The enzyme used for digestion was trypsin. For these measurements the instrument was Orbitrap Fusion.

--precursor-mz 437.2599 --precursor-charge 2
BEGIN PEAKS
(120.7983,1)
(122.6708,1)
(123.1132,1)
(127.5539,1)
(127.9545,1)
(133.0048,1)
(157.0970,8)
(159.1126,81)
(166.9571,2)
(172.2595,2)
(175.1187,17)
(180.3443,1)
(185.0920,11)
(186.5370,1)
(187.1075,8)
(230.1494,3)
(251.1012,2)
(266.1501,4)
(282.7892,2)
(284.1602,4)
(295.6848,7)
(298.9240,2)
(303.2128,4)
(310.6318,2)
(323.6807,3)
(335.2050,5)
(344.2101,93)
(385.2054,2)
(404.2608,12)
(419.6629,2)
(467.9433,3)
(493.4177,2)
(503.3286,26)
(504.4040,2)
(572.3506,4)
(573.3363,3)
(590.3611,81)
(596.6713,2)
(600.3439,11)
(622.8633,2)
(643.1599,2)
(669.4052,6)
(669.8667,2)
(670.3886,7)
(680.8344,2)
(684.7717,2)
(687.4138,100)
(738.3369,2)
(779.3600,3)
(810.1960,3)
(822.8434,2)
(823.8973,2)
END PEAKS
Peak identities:
m/z 175.1187: y1 +R
m/z 303.2128: y2 +K
m/z 404.2608: y3 +T
m/z 503.3286: y4 +V
m/z 590.3611: y5 +S
m/z 295.6848: y5++
m/z 687.4138: y6 +P
m/z 344.2101: y6++
m/z 187.1075: b2 +SV
m/z 284.1602: b3 +P
m/z 572.3506: y5-H2O
m/z 573.3363: y5-NH3
m/z 669.4052: y6-H2O
m/z 670.3886: y6-NH3
m/z 335.2050: y6-H2O++
m/z 266.1501: b3-H2O
m/z 159.1126: a2
m/z 157.0970: int(PS-CO)
m/z 185.0920: int(PS)
m/z 230.1494: int(TK)
m/z 385.2054: int(PSVT)
Putative peptide: SVPSVTKR
Certainty: near certain
PTMs: none | Elemental formula: C37H68N12O12 | Theoretical neutral mass: 872.5080 Da | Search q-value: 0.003 | Order taken from the database: S1-V2